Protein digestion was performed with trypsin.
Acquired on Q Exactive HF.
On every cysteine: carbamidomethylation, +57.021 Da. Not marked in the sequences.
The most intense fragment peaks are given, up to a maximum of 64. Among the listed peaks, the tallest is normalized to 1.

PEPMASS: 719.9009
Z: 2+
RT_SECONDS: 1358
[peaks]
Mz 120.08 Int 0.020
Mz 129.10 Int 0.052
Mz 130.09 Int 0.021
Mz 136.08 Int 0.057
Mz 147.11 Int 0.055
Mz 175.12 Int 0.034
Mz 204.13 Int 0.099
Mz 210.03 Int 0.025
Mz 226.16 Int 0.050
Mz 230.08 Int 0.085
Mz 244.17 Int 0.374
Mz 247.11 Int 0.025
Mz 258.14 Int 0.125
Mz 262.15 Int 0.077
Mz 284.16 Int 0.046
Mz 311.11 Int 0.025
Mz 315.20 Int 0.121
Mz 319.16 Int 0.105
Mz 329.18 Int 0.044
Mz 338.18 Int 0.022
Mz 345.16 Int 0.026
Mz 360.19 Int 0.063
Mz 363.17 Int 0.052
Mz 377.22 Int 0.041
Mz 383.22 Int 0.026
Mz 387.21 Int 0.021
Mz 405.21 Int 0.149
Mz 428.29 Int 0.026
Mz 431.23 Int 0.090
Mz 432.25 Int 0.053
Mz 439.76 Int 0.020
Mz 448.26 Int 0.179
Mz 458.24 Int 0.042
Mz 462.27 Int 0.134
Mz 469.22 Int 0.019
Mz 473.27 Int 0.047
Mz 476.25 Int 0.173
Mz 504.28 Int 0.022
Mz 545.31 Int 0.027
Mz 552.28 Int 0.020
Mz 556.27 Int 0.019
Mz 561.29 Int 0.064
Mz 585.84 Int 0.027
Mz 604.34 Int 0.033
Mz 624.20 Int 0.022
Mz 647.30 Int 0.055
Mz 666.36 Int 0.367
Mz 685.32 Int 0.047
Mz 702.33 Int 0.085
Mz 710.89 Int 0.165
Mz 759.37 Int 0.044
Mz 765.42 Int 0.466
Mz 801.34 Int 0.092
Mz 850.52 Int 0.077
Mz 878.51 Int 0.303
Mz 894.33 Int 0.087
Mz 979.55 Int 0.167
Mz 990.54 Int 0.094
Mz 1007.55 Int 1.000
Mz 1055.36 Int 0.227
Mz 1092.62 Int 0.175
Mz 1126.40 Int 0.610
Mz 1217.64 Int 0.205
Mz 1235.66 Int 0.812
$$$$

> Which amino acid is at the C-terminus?
Lysine, written K.

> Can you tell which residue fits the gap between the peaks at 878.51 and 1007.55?
That is a gap of 129.04, so it matches glutamate (E) (residue mass 129.04).

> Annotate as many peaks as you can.
y1 +K 147.11, y2 +G 204.13, y3 +D 319.16, y4 +I 432.25, y5 +E 561.29, b6 666.36, b7 +V 765.42, b7²⁺ 383.22, b8 +I 878.51, b8²⁺ 439.76, b9 +E 1007.55, b9²⁺ 504.28, b11 +ID 1235.66, y1-H2O 129.10, y1-NH3 130.09, b9-NH3 990.54, a8 850.52, a9 979.55, precursor-H2O²⁺ 710.89

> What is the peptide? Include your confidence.
RPLSPDVIEIDGK
Est. probability: 0.99

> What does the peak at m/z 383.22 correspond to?
At m/z 383.22 the ion is b7²⁺, which denotes the first 7 residues (RPLSPDV), charge 2+.

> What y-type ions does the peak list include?
y1, y2, y3, y4 and y5.